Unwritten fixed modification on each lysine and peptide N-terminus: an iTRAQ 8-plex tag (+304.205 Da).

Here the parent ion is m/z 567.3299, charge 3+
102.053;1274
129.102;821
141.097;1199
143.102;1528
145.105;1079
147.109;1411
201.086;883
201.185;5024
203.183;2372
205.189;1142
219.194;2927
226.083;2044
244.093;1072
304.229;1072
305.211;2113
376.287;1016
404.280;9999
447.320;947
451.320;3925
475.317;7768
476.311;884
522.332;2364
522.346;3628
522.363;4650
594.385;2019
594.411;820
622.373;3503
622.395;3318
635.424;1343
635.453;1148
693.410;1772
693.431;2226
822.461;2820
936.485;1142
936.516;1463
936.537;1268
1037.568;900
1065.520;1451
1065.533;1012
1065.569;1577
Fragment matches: 201.086 AE internal, 226.083 EN-H2O internal, 244.093 EN internal, 305.211 cleaved tag, 376.287 a1+, 404.280 b1+, 447.320 a2+, 451.320 y1+, 475.317 b2+, 522.363 y2+, 594.385 a3+, 622.395 b3+, 635.453 y3+, 693.431 b4+, 822.461 b5+, 936.516 b6+, 1037.568 a7+, 1065.569 b7+
Sequences that fit:
#1 VAFAENEIAK, 99%
Modifications: only the fixed ones
Formula: C63[13C]14H126N18[15N]2O22
Cleavages seen: 9 of 9
From protein: Glyceraldehyde-3-phosphate:ferredoxin oxidoreductase (TEU_01570, A0A097QRM3)
Location: 442-451
Protein's organism: Thermococcus eurythermalis

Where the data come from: The sample material stems from Thermococcus eurythermalis. Cells lysed in urea/thiourea/CHAPS buffer, reduced, alkylated and acetone-precipitated; trypsin digest; 8-plex iTRAQ labelling; SCX fractionation into 20 fractions; nano-LC C18 reversed-phase, TripleTOF 5600, IDA positive mode. Experimental condition: strain: A501; material: cells; medium: Thermococcales rich medium; time: mid-exponential phase; mixed conditions: pH 4, pH 7 (control), pH 9; genome: CP008887-CP008888. Proteolysis was carried out with trypsin. The mass spectrometer was TripleTOF 5600.